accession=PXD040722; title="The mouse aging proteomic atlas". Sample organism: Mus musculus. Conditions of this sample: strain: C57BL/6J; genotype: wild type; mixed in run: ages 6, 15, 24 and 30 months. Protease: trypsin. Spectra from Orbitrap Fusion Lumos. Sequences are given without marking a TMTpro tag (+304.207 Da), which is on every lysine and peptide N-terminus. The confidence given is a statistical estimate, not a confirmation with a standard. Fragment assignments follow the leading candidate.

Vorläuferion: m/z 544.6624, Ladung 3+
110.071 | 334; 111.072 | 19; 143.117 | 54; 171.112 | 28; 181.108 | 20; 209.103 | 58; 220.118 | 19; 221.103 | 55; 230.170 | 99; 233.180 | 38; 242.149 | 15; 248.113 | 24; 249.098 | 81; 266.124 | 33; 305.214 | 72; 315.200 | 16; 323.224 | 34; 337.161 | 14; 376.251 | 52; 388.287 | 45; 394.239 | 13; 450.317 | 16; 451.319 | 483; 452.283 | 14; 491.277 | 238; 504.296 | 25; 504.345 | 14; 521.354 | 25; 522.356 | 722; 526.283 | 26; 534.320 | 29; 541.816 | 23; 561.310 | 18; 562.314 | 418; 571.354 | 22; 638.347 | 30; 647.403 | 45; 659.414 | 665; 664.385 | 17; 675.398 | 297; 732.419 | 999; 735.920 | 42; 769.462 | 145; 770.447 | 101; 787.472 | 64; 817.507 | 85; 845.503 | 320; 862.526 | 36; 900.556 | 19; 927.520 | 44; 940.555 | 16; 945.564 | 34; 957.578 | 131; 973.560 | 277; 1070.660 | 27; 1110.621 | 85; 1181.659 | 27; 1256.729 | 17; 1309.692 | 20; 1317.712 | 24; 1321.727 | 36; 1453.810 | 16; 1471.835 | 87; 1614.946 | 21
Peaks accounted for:
y1 +K: 451.319
y2 +A: 522.356
y3 +H: 659.414
y4 +Q: 787.472
y4 2+: 394.239
y5 +I: 900.556
y6 +G: 957.578
y7 +I: 1070.660
y8 2+ +A: 571.354
y9 +D: 1256.729
b1 +A: 376.251
b2 +D: 491.277
b3 +A: 562.314
b4 +I: 675.398
b5 +G: 732.419
b6 +I: 845.503
b7 +Q: 973.560
b8 +H: 1110.621
b9 +A: 1181.659
y2-H2O: 504.345
y4-H2O: 769.462
y4-NH3: 770.447
y6-NH3: 940.555
a3: 534.320
a4: 647.403
a6: 817.507
a7: 945.564
IG-CO internal: 143.117
IG internal: 171.112
HA-CO internal: 181.108
HA internal: 209.103
IQ internal: 242.149
QH internal: 266.124
QHA internal: 337.161
Imm-H: 110.071
intact tag: 305.214
Peptide call: ADAIGIQHAK
Probability: 0.99
PTMs: only the fixed ones | Chemical formula: C60[13C]14H124N16[15N]4O20 | Share of listed intensity explained: 86% | Cleavages seen: 9 of 9 | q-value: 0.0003